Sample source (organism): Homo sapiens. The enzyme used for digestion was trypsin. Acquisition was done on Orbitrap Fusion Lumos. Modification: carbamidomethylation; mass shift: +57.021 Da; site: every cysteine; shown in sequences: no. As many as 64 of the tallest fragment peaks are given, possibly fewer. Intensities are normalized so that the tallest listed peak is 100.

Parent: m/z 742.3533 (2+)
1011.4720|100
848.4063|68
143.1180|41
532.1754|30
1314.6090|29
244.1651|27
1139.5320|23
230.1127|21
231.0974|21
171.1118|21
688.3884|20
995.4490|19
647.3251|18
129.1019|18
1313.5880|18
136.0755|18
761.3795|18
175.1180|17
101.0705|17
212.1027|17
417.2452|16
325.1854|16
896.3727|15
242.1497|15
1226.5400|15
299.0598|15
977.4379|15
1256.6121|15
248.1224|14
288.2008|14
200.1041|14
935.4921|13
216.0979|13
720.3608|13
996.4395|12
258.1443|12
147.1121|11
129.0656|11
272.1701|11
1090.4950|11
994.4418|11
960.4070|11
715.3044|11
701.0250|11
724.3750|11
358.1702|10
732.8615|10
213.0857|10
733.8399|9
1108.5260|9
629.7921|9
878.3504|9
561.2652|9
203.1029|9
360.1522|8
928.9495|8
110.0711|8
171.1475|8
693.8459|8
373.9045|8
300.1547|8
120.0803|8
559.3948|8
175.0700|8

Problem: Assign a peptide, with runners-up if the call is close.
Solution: GISSQYSNTEERL
Assignment confidence: high, 99%

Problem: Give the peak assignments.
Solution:
m/z 101.0705: immonium Q
m/z 136.0755: immonium Y
m/z 143.1180: a2
m/z 171.1118: b2
m/z 258.1443: b3
m/z 288.2008: y2
m/z 417.2452: y3
m/z 561.2652: y9-H2O(2+)
m/z 647.3251: y5
m/z 733.8399: prec-NH3(2+)
m/z 761.3795: y6
m/z 848.4063: y7
m/z 994.4418: y8-NH3
m/z 1011.4720: y8
m/z 1139.5320: y9
m/z 1313.5880: y11

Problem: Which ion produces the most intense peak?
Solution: The peak at m/z 1011.4720 comes from y8, that is, the last 8 residues (YSNTEERL), charge 1+.

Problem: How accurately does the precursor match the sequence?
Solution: The calculated value is m/z 742.3548, and the resulting error is -2.0 ppm.

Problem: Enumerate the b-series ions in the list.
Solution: b2 and b3.